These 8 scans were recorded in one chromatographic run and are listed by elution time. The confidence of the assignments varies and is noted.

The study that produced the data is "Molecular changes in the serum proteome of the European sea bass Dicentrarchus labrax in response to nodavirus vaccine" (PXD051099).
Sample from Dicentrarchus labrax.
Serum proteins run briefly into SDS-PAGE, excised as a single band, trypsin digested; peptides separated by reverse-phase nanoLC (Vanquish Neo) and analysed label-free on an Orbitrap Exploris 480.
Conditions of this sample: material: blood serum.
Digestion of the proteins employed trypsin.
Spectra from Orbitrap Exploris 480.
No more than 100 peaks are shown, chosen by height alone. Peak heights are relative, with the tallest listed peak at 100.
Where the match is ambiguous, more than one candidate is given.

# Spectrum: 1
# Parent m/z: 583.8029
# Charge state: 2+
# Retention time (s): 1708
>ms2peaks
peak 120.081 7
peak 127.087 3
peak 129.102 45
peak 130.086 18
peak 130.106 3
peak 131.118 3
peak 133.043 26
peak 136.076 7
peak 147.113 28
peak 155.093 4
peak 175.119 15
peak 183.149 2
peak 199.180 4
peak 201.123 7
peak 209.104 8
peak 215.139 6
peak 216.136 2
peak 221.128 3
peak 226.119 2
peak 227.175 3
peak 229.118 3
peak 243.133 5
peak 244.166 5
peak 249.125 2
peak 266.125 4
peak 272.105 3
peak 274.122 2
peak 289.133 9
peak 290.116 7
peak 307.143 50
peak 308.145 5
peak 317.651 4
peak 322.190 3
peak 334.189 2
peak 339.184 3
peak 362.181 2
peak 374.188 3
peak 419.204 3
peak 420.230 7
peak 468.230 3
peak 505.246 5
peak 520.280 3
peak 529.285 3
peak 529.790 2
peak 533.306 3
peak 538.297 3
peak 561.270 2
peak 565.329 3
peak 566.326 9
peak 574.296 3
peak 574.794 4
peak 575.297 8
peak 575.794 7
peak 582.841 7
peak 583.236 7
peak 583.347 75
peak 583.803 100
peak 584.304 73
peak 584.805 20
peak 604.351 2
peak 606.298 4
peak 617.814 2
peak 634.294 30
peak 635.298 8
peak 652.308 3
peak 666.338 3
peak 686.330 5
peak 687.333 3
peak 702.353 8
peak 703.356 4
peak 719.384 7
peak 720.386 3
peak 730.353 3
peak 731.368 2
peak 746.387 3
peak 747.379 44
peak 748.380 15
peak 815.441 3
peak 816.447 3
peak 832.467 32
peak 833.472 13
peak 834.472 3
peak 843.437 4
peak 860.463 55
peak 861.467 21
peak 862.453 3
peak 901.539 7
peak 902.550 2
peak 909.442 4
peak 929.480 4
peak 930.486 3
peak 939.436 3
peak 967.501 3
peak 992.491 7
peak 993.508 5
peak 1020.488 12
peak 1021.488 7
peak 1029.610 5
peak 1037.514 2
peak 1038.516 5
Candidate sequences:
  RANYELLC[+57.0215]K (very strong, 99%)
Matched intensity: 70%; Specificity: one end was not made by the enzyme
Peak assignments:
| m/z | ion |
|---|---|
| 129.102 | y1-H2O |
| 130.086 | y1-NH3 |
| 130.106 | y1-H2O M+1 |
| 133.043 | imm. C(cam) |
| 136.076 | imm. Y |
| 147.113 | y1 |
| 199.180 | int(LL-CO) |
| 215.139 | int(EL-CO) |
| 227.175 | int(LL) |
| 243.133 | int(EL) |
| 274.122 | int(LC[+57.0215]) |
| 289.133 | y2-H2O |
| 290.116 | y2-NH3 |
| 307.143 | y2 |
| 308.145 | y2 M+1 |
| 317.651 | b5++ |
| 374.188 | b6++ |
| 420.230 | y3 |
| 505.246 | b4 |
| 533.306 | y4 |
| 574.794 | precursor-H2O++ |
| 583.803 | precursor++ |
| 584.304 | precursor++ M+1 |
| 584.805 | precursor++ M+2 |
| 606.298 | a5 |
| 634.294 | b5 |
| 635.298 | b5 M+1 |
| 719.384 | a6 |
| 720.386 | a6 M+1 |
| 730.353 | b6-NH3 |
| 747.379 | b6 |
| 748.380 | b6 M+1 |
| 832.467 | a7 |
| 833.472 | a7 M+1 |
| 834.472 | a7 M+2 |
| 843.437 | b7-NH3 |
| 860.463 | b7 |
| 861.467 | b7 M+1 |
| 992.491 | y8-H2O |
| 1020.488 | b8 |
| 1021.488 | b8 M+1 |

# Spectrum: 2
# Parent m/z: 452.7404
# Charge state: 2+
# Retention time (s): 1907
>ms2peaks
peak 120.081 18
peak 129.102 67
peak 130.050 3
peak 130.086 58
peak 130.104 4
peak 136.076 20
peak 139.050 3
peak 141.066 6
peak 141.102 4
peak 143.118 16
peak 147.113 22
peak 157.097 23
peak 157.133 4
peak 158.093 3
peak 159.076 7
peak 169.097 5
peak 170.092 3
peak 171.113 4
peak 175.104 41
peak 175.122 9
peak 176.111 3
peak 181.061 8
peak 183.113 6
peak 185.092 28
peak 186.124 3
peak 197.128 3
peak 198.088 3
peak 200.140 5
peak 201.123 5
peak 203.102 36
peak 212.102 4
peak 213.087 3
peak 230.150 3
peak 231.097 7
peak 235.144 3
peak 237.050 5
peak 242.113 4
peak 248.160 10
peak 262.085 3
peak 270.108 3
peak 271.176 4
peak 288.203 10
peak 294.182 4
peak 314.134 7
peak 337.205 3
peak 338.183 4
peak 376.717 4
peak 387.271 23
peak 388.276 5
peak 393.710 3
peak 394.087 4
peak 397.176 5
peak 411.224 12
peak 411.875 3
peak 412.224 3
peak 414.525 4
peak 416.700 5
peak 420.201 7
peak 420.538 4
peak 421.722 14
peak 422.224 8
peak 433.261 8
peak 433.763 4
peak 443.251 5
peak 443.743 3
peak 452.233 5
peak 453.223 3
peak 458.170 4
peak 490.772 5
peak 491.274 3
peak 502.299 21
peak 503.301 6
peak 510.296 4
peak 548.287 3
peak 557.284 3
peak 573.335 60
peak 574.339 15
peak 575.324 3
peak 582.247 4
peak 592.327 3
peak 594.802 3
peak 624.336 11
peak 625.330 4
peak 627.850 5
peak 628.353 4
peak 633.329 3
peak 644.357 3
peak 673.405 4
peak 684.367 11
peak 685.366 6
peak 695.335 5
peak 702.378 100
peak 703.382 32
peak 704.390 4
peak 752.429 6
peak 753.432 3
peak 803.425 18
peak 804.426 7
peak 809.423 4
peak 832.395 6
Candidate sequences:
  TTEADVLR (very strong, 99%)
Matched intensity: 41%; Specificity: one end was not made by the enzyme
Peak assignments:
| m/z | ion |
|---|---|
| 158.093 | y1-NH3 |
| 185.092 | b2-H2O |
| 203.102 | b2 |
| 213.087 | int(TE-H2O) |
| 231.097 | int(TE) |
| 271.176 | y2-NH3 |
| 288.203 | y2 |
| 314.134 | b3-H2O |
| 387.271 | y3 |
| 388.276 | y3 M+1 |
| 502.299 | y4 |
| 503.301 | y4 M+1 |
| 573.335 | y5 |
| 574.339 | y5 M+1 |
| 684.367 | y6-H2O |
| 685.366 | y6-H2O M+1 |
| 702.378 | y6 |
| 703.382 | y6 M+1 |
| 704.390 | y6 M+2 |
| 803.425 | y7 |
| 804.426 | y7 M+1 |

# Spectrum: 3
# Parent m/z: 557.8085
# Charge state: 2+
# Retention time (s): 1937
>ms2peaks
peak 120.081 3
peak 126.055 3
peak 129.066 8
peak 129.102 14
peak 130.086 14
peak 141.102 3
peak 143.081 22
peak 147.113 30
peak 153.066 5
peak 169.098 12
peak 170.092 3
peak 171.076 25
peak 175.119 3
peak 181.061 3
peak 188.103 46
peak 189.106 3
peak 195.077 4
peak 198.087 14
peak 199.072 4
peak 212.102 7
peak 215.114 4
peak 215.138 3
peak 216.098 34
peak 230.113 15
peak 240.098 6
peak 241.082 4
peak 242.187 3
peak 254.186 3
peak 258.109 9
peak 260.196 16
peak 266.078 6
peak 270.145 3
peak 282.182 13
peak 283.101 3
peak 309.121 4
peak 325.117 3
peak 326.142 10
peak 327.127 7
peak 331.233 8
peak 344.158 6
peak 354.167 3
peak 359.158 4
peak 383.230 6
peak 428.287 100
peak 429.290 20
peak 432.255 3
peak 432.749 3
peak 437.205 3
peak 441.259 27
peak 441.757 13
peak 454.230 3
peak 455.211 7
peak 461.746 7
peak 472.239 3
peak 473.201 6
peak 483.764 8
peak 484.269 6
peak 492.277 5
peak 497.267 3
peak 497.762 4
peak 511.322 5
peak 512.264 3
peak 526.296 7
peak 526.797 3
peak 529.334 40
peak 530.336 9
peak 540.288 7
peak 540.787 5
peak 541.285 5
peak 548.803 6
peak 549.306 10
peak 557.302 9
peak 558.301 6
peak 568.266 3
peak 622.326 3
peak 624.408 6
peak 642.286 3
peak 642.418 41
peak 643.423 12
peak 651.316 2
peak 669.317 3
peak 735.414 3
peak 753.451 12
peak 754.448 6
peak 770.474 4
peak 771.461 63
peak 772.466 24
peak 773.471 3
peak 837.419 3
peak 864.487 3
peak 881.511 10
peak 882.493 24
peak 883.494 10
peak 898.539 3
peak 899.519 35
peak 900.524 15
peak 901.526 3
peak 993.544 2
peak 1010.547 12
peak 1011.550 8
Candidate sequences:
  NTQQ[+0.9840]LTPAIK (very strong, 99%)
Matched intensity: 75%
Peak assignments:
| m/z | ion |
|---|---|
| 129.102 | y1-H2O |
| 130.086 | y1-NH3 |
| 141.102 | int(PA-CO) |
| 147.113 | y1 |
| 169.098 | int(PA) |
| 188.103 | a2 |
| 189.106 | a2 M+1 |
| 198.087 | b2-H2O |
| 199.072 | b2-NH3 |
| 212.102 | int(TQ-H2O) |
| 215.138 | int(LT) |
| 216.098 | b2 |
| 230.113 | int(TQ) |
| 242.187 | y2-H2O |
| 258.109 | int(QQ[+0.9840]) |
| 260.196 | y2 |
| 270.145 | int(TPA) |
| 282.182 | int(PAI) |
| 326.142 | b3-H2O |
| 327.127 | b3-NH3 |
| 331.233 | y3 |
| 344.158 | b3 |
| 359.158 | int(TQQ[+0.9840]) |
| 383.230 | int(LTPA) |
| 428.287 | y4 |
| 429.290 | y4 M+1 |
| 441.259 | y8-H2O++ |
| 441.757 | y8-H2O++ M+1 |
| 472.239 | int(TQQ[+0.9840]L) |
| 473.201 | b4 |
| 492.277 | y9-NH3++ |
| 511.322 | y5-H2O |
| 529.334 | y5 |
| 530.336 | y5 M+1 |
| 548.803 | precursor-H2O++ |
| 568.266 | b5-H2O |
| 624.408 | y6-H2O |
| 642.418 | y6 |
| 643.423 | y6 M+1 |
| 669.317 | b6-H2O |
| 753.451 | y7-H2O |
| 754.448 | y7-H2O M+1 |
| 771.461 | y7 |
| 772.466 | y7 M+1 |
| 773.471 | y7 M+2 |
| 881.511 | y8-H2O |
| 882.493 | y8-NH3 |
| 883.494 | y8-NH3 M+1 |
| 899.519 | y8 |
| 900.524 | y8 M+1 |
| 901.526 | y8 M+2 |

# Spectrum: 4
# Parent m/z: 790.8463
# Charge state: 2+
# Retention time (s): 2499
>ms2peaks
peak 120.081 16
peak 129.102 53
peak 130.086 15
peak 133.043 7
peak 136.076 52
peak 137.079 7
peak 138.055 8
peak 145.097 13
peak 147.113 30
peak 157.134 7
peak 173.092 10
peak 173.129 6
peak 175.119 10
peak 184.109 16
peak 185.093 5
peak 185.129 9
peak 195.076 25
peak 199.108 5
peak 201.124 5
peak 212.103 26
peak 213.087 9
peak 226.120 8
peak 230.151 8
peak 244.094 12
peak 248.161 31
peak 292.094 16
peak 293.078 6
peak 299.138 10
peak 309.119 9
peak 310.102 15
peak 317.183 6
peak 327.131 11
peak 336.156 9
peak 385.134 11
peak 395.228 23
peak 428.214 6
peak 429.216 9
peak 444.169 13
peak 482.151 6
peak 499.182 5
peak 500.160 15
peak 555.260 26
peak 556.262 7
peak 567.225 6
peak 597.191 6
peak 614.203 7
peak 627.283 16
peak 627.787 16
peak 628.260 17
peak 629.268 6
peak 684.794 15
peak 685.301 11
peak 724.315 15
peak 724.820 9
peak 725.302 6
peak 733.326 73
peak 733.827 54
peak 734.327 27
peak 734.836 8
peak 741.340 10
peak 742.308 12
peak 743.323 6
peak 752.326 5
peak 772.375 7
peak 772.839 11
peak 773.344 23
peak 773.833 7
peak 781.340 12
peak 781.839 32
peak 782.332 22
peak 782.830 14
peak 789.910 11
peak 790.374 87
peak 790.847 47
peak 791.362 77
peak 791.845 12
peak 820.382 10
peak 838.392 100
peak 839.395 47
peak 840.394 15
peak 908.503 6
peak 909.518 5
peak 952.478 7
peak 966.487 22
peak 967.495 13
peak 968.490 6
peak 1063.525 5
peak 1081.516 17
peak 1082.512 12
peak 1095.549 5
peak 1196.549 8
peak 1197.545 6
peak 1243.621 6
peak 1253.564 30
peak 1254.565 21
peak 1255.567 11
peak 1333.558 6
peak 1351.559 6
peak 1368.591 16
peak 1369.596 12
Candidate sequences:
  NPDGDDKPWC[+57.0215]FTK picked at isotope +1 (very strong, 99%)
Matched intensity: 64%
Peak assignments:
| m/z | ion |
|---|---|
| 120.081 | imm. F |
| 129.102 | y1-H2O |
| 130.086 | y1-NH3 |
| 133.043 | imm. C(cam) |
| 147.113 | y1 |
| 184.109 | a2 |
| 185.093 | int(PD-CO) |
| 195.076 | b2-NH3 |
| 212.103 | b2 |
| 213.087 | int(PD) |
| 230.151 | y2-H2O |
| 248.161 | y2 |
| 299.138 | a3 |
| 309.119 | b3-H2O |
| 310.102 | b3-NH3 |
| 327.131 | b3 |
| 385.134 | int(PDGD) |
| 395.228 | y3 |
| 444.169 | int(PWC[+57.0215]) |
| 482.151 | b5-NH3 |
| 499.182 | b5 |
| 500.160 | int(PDGDD) |
| 555.260 | y4 |
| 556.262 | y4 M+1 |
| 614.203 | b6 |
| 627.283 | y10++ |
| 627.787 | y10++ M+1 |
| 628.260 | int(PDGDDK) |
| 629.268 | int(PDGDDK) M+1 |
| 684.794 | y11++ |
| 685.301 | y11++ M+1 |
| 724.315 | y5-NH3 |
| 733.326 | y12++ |
| 733.827 | y12++ M+1 |
| 734.327 | y12++ M+2 |
| 741.340 | y5 |
| 742.308 | b7 |
| 781.340 | precursor-H2O++ |
| 781.839 | precursor-NH3++ |
| 820.382 | y6-H2O |
| 838.392 | y6 |
| 839.395 | y6 M+1 |
| 840.394 | y6 M+2 |
| 966.487 | y7 |
| 967.495 | y7 M+1 |
| 968.490 | y7 M+2 |
| 1081.516 | y8 |
| 1082.512 | y8 M+1 |
| 1196.549 | y9 |
| 1197.545 | y9 M+1 |
| 1253.564 | y10 |
| 1254.565 | y10 M+1 |
| 1255.567 | y10 M+2 |
| 1351.559 | y11-NH3 |
| 1368.591 | y11 |
| 1369.596 | y11 M+1 |

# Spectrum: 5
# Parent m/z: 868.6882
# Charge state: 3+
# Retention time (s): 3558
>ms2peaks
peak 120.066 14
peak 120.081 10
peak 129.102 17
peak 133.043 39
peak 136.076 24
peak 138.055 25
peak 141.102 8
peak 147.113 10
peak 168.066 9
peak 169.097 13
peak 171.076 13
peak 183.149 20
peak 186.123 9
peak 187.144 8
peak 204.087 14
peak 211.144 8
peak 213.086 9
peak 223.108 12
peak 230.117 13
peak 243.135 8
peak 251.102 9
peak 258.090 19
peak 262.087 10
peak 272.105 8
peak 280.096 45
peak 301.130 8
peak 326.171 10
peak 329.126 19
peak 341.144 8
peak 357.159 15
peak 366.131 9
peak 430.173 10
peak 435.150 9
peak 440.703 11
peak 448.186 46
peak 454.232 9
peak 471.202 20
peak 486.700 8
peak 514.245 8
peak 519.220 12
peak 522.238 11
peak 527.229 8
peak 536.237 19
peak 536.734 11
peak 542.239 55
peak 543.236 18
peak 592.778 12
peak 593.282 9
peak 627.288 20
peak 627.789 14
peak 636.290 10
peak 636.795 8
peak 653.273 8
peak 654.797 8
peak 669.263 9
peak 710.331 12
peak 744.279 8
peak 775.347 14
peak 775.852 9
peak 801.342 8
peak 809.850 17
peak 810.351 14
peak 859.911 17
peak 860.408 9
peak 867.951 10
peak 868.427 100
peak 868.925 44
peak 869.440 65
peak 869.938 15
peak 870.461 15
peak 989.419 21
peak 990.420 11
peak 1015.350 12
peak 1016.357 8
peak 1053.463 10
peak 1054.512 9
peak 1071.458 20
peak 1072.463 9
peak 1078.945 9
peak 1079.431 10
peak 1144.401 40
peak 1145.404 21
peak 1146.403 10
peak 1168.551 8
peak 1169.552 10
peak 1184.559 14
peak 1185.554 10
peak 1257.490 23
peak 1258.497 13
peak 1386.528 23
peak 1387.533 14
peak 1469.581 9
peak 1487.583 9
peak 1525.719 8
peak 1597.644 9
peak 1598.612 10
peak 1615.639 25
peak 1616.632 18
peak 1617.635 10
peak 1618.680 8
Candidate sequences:
  C[+39.9949]KEGPNC[+57.0215]GEELETQPC[+57.0215]VNAPAC[+57.0215]T (moderate, 70%)
  anything else (very weak, 30%)
Peak assignments:
| m/z | ion |
|---|---|
| 120.066 | y1 |
| 133.043 | imm. C(cam) |
| 262.087 | y2-H2O |
| 272.105 | b2 |
| 280.096 | y2 |
| 329.126 | int(PAC[+57.0215]) |
| 357.159 | int(PC[+57.0215]V) |
| 430.173 | y4-H2O |
| 435.150 | b8-NH3++ |
| 448.186 | y4 |
| 471.202 | int(PC[+57.0215]VN) |
| 519.220 | y5 |
| 542.239 | int(PC[+57.0215]VNA) |
| 669.263 | b6 |
| 744.279 | b13++ |
| 989.419 | y9 |
| 990.420 | y9 M+1 |
| 1015.350 | b9 |
| 1016.357 | b9 M+1 |
| 1078.945 | b19++ |
| 1144.401 | b10 |
| 1145.404 | b10 M+1 |
| 1146.403 | b10 M+2 |
| 1257.490 | b11 |
| 1258.497 | b11 M+1 |
| 1386.528 | b12 |
| 1387.533 | b12 M+1 |
| 1469.581 | b13-H2O |
| 1487.583 | b13 |
| 1597.644 | b14-H2O |
| 1598.612 | b14-NH3 |
| 1615.639 | b14 |
| 1616.632 | b14 M+1 |
| 1617.635 | b14 M+2 |

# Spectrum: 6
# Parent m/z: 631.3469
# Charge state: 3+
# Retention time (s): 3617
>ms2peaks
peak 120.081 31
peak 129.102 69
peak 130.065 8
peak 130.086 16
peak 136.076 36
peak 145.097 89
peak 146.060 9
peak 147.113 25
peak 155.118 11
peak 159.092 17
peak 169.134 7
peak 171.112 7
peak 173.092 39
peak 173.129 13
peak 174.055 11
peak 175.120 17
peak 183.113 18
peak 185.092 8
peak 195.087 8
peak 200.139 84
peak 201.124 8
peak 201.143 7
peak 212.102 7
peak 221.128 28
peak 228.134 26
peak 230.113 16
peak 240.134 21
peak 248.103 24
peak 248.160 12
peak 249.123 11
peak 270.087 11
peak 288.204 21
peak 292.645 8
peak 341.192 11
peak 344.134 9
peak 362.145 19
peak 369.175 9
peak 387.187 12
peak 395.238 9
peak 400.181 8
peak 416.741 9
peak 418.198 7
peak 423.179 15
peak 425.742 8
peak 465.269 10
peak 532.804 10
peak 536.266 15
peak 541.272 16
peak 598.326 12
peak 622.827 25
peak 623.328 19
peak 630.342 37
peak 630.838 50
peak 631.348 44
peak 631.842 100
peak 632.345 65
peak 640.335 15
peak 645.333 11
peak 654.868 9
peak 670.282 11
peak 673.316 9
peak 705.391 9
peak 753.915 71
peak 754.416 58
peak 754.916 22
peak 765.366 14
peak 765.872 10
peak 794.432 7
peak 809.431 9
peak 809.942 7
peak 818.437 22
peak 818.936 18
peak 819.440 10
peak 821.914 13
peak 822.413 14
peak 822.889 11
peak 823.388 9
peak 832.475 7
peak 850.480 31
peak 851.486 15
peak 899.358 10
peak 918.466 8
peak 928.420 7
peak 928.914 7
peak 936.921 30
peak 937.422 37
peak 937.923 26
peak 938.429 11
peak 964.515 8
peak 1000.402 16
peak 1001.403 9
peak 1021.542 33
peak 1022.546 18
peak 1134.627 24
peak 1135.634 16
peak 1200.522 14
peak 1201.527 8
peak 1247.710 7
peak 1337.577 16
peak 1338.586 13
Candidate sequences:
  NLSTSAAILGNPLVAEHGK (very strong, 99%)
Matched intensity: 26%; Source protein: Ba1 globin, like (hbba1, A0A8C4DPK7); Specificity: one end was not made by the enzyme
Peak assignments:
| m/z | ion |
|---|---|
| 129.102 | y1-H2O |
| 130.086 | y1-NH3 |
| 147.113 | y1 |
| 200.139 | a2 |
| 201.143 | a2 M+1 |
| 212.102 | int(SAA-H2O) |
| 228.134 | b2 |
| 230.113 | int(SAA) |
| 341.192 | y3 |
| 416.741 | y8-H2O++ |
| 425.742 | y8++ |
| 541.272 | y5 |
| 631.348 | precursor+++ |
| 640.335 | y6 |
| 832.475 | y8-H2O |
| 850.480 | y8 |
| 851.486 | y8 M+1 |
| 964.515 | y9 |
| 1021.542 | y10 |
| 1022.546 | y10 M+1 |
| 1134.627 | y11 |
| 1135.634 | y11 M+1 |
| 1247.710 | y12 |

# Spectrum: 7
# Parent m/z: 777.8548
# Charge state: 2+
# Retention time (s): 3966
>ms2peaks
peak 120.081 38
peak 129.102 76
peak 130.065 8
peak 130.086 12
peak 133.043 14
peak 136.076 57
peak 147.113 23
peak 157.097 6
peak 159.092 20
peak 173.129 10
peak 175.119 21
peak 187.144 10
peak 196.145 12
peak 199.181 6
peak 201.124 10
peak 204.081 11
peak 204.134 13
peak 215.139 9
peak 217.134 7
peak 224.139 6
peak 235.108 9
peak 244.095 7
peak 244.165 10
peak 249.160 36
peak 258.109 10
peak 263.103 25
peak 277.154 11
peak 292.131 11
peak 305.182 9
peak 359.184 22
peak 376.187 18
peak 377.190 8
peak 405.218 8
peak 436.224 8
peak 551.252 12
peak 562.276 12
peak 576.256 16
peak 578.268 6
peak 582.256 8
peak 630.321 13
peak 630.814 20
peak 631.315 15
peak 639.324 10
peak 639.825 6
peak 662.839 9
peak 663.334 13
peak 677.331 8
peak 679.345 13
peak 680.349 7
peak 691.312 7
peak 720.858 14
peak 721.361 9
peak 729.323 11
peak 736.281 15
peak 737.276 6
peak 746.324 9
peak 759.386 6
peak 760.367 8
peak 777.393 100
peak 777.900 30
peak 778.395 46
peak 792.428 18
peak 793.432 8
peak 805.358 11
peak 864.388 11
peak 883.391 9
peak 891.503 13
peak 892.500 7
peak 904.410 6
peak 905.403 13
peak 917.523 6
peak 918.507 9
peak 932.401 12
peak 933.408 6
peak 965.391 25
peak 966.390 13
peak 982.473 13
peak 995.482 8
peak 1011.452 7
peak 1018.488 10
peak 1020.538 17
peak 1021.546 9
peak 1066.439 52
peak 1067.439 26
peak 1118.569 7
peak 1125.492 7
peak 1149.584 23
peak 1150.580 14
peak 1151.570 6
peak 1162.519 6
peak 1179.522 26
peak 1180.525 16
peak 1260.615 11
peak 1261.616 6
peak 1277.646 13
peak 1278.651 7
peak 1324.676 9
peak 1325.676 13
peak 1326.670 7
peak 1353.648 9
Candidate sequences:
  FDILTC[+57.0215]NEGQW[+15.9949]R (moderate, 70%)
  anything else (very weak, 30%)
Peak assignments:
| m/z | ion |
|---|---|
| 120.081 | imm. F |
| 133.043 | imm. C(cam) |
| 159.092 | imm. W |
| 175.119 | y1 |
| 235.108 | a2 |
| 263.103 | b2 |
| 359.184 | y2-H2O |
| 376.187 | b3 |
| 377.190 | b3 M+1 |
| 562.276 | y4 |
| 691.312 | y5 |
| 805.358 | y6 |
| 864.388 | b7 |
| 965.391 | y7 |
| 966.390 | y7 M+1 |
| 1066.439 | y8 |
| 1067.439 | y8 M+1 |
| 1179.522 | y9 |
| 1180.525 | y9 M+1 |

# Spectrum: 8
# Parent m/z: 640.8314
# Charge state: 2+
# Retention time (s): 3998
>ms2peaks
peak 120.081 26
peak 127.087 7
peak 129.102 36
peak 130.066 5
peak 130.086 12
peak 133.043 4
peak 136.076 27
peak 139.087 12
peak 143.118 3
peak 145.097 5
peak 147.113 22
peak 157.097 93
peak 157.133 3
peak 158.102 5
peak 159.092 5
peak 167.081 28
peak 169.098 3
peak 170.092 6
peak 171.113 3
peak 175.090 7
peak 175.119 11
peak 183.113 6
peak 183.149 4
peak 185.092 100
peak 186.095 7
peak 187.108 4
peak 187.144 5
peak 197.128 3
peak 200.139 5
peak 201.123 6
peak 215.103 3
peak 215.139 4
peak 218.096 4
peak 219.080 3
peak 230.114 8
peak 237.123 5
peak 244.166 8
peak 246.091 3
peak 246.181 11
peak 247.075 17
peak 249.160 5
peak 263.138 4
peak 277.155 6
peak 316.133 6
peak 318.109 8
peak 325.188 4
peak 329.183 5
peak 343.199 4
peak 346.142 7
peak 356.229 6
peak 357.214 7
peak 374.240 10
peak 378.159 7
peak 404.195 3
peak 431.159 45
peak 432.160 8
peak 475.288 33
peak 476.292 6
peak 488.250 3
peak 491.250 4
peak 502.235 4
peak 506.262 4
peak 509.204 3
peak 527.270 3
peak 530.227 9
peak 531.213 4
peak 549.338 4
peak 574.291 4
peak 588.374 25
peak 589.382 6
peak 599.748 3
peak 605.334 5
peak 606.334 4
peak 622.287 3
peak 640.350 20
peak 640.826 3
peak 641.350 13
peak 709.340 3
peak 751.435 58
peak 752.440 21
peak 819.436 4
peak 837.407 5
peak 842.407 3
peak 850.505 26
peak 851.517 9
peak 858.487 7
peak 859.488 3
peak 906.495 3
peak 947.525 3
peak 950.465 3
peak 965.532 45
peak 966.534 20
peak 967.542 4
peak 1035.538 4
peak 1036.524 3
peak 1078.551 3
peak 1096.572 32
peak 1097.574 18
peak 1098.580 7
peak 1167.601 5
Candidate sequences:
  [+42.0106]-AAMDVYLTQVK (strong, 85%)
  anything else (very weak, 15%)
Matched intensity: 76%; Source protein: Apolipoprotein A-I (LOC127362115, A0A8P4GDQ8)
Peak assignments:
| m/z | ion |
|---|---|
| 129.102 | y1-H2O |
| 130.086 | y1-NH3 |
| 136.076 | imm. Y |
| 147.113 | y1 |
| 157.097 | a2 |
| 158.102 | a2 M+1 |
| 167.081 | b2-H2O |
| 185.092 | b2 |
| 186.095 | b2 M+1 |
| 187.108 | int(DV-CO) |
| 187.144 | int(LT-CO) |
| 197.128 | int(LT-H2O) |
| 215.103 | int(DV) |
| 215.139 | int(LT) |
| 219.080 | int(MD-CO) |
| 230.114 | int(TQ) |
| 246.181 | y2 |
| 247.075 | int(MD) |
| 249.160 | int(YL-CO) |
| 263.138 | int(VY) |
| 277.155 | int(YL) |
| 316.133 | b3 |
| 318.109 | int(AMD) |
| 325.188 | int(LTQ-H2O) |
| 329.183 | int(TQV) |
| 343.199 | int(LTQ) |
| 346.142 | int(MDV) |
| 356.229 | y3-H2O |
| 357.214 | y3-NH3 |
| 374.240 | y3 |
| 431.159 | b4 |
| 432.160 | b4 M+1 |
| 475.288 | y4 |
| 476.292 | y4 M+1 |
| 491.250 | int(DVYL) |
| 502.235 | a5 |
| 506.262 | int(YLTQ) |
| 509.204 | int(MDVY) |
| 530.227 | b5 |
| 588.374 | y5 |
| 589.382 | y5 M+1 |
| 751.435 | y6 |
| 752.440 | y6 M+1 |
| 850.505 | y7 |
| 947.525 | y8-H2O |
| 965.532 | y8 |
| 966.534 | y8 M+1 |
| 967.542 | y8 M+2 |
| 1078.551 | y9-H2O |
| 1096.572 | y9 |
| 1097.574 | y9 M+1 |
| 1098.580 | y9 M+2 |
| 1167.601 | y10 |